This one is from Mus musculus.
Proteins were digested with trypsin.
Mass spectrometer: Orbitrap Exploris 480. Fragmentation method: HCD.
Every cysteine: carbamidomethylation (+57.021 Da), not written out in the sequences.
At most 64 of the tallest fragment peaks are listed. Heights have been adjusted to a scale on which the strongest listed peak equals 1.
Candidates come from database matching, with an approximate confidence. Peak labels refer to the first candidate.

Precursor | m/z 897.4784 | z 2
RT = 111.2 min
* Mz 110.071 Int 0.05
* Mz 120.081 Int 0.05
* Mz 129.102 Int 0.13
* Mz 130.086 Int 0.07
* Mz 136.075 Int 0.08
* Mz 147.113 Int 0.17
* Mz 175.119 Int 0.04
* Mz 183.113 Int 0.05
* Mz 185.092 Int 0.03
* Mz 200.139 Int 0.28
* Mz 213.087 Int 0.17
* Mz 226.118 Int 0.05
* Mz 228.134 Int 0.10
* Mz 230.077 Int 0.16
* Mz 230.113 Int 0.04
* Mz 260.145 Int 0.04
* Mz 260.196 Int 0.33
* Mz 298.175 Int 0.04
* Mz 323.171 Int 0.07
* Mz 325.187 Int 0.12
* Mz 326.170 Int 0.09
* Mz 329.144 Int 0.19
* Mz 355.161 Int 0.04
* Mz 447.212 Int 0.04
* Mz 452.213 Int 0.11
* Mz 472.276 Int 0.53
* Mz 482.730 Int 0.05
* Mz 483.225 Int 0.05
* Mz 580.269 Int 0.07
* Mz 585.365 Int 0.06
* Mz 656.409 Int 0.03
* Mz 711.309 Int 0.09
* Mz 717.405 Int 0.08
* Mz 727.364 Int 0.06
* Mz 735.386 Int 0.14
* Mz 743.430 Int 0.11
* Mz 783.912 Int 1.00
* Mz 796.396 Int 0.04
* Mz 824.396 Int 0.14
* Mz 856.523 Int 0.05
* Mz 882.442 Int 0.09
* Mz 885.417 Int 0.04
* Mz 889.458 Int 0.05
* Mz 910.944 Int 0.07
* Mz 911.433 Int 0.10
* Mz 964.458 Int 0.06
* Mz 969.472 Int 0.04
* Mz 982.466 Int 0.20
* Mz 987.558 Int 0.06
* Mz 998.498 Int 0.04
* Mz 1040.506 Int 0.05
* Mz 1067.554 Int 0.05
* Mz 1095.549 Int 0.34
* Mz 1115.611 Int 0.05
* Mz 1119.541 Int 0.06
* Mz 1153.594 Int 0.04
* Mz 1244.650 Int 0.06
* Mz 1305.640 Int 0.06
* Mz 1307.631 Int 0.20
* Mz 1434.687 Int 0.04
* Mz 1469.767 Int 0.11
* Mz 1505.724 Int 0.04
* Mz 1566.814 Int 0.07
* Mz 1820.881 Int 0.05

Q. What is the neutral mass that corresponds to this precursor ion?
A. The neutral mass is 1792.942 Da, from (m/z − 1.00728) × 2.

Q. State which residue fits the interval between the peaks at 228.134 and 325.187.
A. Spacing 97.053 -> proline (P), residue mass 97.053.

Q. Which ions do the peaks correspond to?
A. 147.113 y1, 260.196 y2, 472.276 y4, 585.365 y5, 743.430 y7, 987.558 y9, 1115.611 y10, 1244.650 y11, 1469.767 y13, 735.386 y13++, 1566.814 y14, 783.912 y14++, 228.134 b2, 325.187 b3, 129.102 y1-H2O, 130.086 y1-NH3, 1305.640 b12-NH3, 200.139 a2, 185.092 internal PD-CO, 213.087 internal PD, 226.118 internal PQ, 323.171 internal PPQ, 326.170 internal LPD, 355.161 internal PQE, 452.213 internal PPQE, 580.269 internal PPQEQ, 711.309 internal PPQEQM

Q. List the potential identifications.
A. NLPPQEQMISALPDIK
Probability correct: 99%
Probable co-eluting peptide: NDVITVQTPAFAESVTEGDVRWEK, 3+, precursor 897.78. Ions: 230.077 b2, 329.144 b3, 717.405 y5, 889.458 y7, 1119.541 y9, 1434.687 y12, 1505.724 y13, 1820.881 y16